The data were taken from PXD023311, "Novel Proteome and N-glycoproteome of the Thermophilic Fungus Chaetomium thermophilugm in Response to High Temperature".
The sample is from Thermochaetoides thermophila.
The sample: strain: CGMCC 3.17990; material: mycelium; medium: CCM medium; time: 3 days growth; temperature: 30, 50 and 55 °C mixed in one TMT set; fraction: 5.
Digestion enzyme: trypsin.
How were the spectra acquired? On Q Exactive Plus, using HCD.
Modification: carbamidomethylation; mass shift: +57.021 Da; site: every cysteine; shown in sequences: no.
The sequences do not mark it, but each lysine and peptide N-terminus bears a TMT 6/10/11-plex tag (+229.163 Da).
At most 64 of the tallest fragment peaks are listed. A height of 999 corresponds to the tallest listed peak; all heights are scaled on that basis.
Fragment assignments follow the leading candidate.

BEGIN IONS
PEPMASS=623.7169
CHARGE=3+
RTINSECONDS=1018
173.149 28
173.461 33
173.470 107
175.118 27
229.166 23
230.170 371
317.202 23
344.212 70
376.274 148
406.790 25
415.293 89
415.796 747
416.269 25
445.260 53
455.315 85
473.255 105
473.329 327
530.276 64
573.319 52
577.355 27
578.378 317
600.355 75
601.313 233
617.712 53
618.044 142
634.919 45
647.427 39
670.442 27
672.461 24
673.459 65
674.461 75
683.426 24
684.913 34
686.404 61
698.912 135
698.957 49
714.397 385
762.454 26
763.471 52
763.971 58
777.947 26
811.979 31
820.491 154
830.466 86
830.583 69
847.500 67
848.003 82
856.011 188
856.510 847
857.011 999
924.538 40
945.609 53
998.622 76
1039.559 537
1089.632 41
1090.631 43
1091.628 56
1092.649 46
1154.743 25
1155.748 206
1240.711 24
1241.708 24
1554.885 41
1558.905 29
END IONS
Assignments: intact tag = 230.170 | b1+ = 344.212 | y1+ = 376.274 | y3++ = 415.796 | a2+ = 445.260 | y2-H2O+ = 455.315 | b2+ = 473.255 | y2+ = 473.329 | b3+ = 530.276 | a4+ = 573.319 | y6++ = 578.378 | b4+ = 601.313 | parent-H2O+++ = 617.712 | parent-NH3+++ = 618.044 | y7++ = 634.919 | y8++ = 670.442 | int(PLDK) = 683.426 | a5+ = 686.404 | b9++ = 698.912 | b5+ = 714.397 | y10++ = 763.471 | y10++ 13C = 763.971 | y3+ = 830.583 | b7+ = 924.538 | y4+ = 945.609 | b8+ = 1039.559 | y6+ = 1155.748
What it could be:
- NEGALPLDKPK | confident, 99%
PTMs: only the fixed ones; Chemical formula: C76[13C]12H148N17[15N]3O23; Calculated monoisotopic mass: 1868.1340 Da; Share of listed intensity explained: 55%; Cleavages seen: 9 of 10; From protein: Beta-glucosidase cel3A (CTHT_0022080, G0S404); Position in protein: 377-387; Taxon: Chaetomium thermophilum; Observed mass: 1868.129 Da; Residues whose order the peaks leave open: P6-L7